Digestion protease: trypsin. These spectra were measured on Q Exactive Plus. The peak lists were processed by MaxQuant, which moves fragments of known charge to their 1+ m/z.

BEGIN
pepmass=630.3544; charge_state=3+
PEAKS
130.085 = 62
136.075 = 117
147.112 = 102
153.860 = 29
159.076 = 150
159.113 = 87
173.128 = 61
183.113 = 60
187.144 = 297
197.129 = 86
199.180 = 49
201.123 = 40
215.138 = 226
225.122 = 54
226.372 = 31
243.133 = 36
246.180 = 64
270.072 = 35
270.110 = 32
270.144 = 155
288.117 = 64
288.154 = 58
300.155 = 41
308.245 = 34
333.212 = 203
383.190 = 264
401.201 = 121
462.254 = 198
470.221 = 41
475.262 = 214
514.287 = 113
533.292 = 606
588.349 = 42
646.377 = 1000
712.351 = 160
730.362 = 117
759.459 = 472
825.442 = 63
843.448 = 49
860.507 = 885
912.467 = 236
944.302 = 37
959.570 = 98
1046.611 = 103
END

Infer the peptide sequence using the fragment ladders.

Charge 3+ and m/z 630.3544 put the neutral mass of the precursor at 1888.041 Da.

From a start of water plus a proton (19.018), the y ions read from the C-terminal end:
y1 147.112: +128.094 = K
y2 246.180: +99.068 = V
y3 333.212: +87.032 = S
y4 462.254: +129.042 = E
y5 533.292: +71.038 = A
y6 646.377: +113.085 = L/I
y7 759.459: +113.082 = L/I
y8 860.507: +101.048 = T
y9 959.570: +99.063 = V
y10 1046.611: +87.041 = S
MH+ exceeds the last y ion by 842.44, corresponding to an open gap

b-ion ladder, read starting at the N-terminus, from a single proton (1.007):
b2 215.138: +214.131 = maybe L/I + T; order not shown
b(n) 401.201: +186.063 = maybe W, or A + D, or E + G; order not shown
b(n) 514.287: +113.086 = L/I
b(n) 730.362: +216.075 = maybe C + L/I, or D + T, or E + S; order not shown
b(n) 843.448: +113.086 = L/I

Putting the steps together: <gap 214.131><gap 186.063>L<gap 216.075>LSVTLLAESVK. This is not a full sequence. Read L as L or I.

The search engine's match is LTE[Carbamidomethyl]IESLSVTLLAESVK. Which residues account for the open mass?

The gap of 214.131 is LT, calculated 214.132.
The gap of 186.063 is E[Carbamidomethyl], calculated 186.064.
The gap of 216.075 is ES, calculated 216.075.
Whole peptide: calculated 1888.040 Da, measured 1888.041.

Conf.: strong, 90%
Fragment matches: 130.085 -> y1-NH3, 147.112 -> y1, 173.128 -> internal SL-CO, 183.113 -> internal SL-H2O, 187.144 -> a2, 197.129 -> b2-H2O, 201.123 -> internal SL, 215.138 -> b2, 225.122 -> internal IE-H2O, 243.133 -> internal IE, 246.180 -> y2, 270.110 -> internal TE[Carbamidomethyl]-H2O, 270.144 -> internal SLS-H2O, 288.117 -> internal TE[Carbamidomethyl], 288.154 -> internal SLS, 300.155 -> internal E[Carbamidomethyl]I, 333.212 -> y3, 383.190 -> b3-H2O, 401.201 -> b3, 462.254 -> y4, 514.287 -> b4, 533.292 -> y5, 646.377 -> y6, 712.351 -> b6-H2O, 730.362 -> b6, 759.459 -> y7, 825.442 -> b7-H2O, 843.448 -> b7, 860.507 -> y8, 912.467 -> b8-H2O, 959.570 -> y9, 1046.611 -> y10